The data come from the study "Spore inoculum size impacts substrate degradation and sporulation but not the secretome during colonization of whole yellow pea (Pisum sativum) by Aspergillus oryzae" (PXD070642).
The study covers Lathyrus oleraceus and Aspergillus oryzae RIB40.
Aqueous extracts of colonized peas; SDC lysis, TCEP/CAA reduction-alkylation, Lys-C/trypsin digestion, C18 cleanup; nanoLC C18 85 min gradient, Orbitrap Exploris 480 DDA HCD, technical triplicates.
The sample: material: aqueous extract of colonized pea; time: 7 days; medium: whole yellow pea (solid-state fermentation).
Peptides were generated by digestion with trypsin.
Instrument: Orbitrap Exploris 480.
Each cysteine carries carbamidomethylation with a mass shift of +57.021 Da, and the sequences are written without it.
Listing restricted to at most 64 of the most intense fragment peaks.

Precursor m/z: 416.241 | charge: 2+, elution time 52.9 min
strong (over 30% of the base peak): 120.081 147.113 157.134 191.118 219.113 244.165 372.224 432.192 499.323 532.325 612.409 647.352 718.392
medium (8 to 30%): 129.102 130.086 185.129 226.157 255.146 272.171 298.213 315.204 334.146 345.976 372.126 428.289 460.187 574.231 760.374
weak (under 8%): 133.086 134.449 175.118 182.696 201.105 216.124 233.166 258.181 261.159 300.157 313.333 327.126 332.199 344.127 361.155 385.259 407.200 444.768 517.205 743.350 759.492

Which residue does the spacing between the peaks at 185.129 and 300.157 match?
Observed 115.028, residue mass 115.027, matched to aspartate (D).

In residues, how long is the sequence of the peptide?
Residue count: 7.

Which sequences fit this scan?
LADFLPR 99%

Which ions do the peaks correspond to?
175.118 (y1), 272.171 (y2), 385.259 (y3), 532.325 (y4), 647.352 (y5), 718.392 (y6), 185.129 (b2), 300.157 (b3), 255.146 (y2-17), 157.134 (a2), 120.081 (imm(F))

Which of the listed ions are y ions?
y1, y2, y3, y4, y5 and y6.

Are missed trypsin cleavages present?
Missed sites: 0.

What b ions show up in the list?
b2 and b3.

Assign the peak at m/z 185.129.
For m/z 185.129, the assignment is b2: the first 2 residues (LA), charge 1+.